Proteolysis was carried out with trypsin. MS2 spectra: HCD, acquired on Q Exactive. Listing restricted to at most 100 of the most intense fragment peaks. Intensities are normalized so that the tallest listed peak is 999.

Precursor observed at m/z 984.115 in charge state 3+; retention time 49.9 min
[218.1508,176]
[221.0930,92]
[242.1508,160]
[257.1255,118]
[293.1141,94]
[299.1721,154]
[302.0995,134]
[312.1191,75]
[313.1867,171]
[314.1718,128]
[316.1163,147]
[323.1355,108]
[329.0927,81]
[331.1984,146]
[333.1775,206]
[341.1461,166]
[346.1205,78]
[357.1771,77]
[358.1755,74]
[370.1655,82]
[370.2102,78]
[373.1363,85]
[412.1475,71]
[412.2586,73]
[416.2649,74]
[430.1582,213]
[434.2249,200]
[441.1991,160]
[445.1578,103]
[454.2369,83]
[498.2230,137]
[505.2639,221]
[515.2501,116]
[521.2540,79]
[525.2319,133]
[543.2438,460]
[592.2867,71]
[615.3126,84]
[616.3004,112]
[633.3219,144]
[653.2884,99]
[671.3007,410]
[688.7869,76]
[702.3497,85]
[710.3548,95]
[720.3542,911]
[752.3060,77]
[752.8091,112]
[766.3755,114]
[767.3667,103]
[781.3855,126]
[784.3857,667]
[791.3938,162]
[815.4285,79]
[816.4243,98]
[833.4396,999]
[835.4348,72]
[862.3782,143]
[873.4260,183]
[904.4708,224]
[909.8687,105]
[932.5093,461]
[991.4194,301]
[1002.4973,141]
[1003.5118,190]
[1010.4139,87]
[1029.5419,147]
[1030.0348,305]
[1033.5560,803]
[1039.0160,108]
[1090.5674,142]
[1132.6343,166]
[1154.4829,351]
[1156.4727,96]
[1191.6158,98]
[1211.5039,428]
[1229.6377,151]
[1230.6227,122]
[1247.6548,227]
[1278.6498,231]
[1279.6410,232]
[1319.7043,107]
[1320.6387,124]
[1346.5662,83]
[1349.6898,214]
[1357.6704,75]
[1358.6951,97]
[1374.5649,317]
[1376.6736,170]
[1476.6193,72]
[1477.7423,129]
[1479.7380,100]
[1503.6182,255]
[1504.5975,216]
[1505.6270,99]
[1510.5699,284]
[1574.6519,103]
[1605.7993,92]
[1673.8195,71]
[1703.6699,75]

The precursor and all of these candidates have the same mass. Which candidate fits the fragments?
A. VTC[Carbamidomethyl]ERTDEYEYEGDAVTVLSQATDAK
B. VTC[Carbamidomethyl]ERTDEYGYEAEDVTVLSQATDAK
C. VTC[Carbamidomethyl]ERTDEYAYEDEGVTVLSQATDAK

Option: B; peptide: VTC[Carbamidomethyl]ERTDEYGYEAEDVTVLSQATDAK. Totals of matched b and y ions: 14 for A, 20 for B and 14 for C.

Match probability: 0.99
Fragment matches: 833.44 (y_8), 720.35 (y_7), 1033.56 (y_10), 932.51 (y_9), 1211.50 (b_10), 1154.48 (b_9), 1374.56 (b_11), 991.42 (b_8), 1503.62 (b_12), 1247.65 (y_12), 505.26 (y_5), 333.18 (y_3), 434.22 (y_4), 218.15 (y_2), 1132.63 (y_11), 1229.64 (y_12-H2O), 316.12 (internal AED), 633.32 (y_6), 862.38 (b_7), 1230.62 (y_12-NH3), 752.81 (b_12++ isotope), 616.30 (y_6-NH3), 909.87 (b_15++), 1574.65 (b_13), 445.16 (internal EAED), 1358.70 (y_13-H2O), 293.11 (internal EY), 221.09 (internal YG), 702.35 (y_7-H2O), 615.31 (y_6-H2O), 1346.57 (a_11), 815.43 (y_8-H2O), 752.31 (b_12++)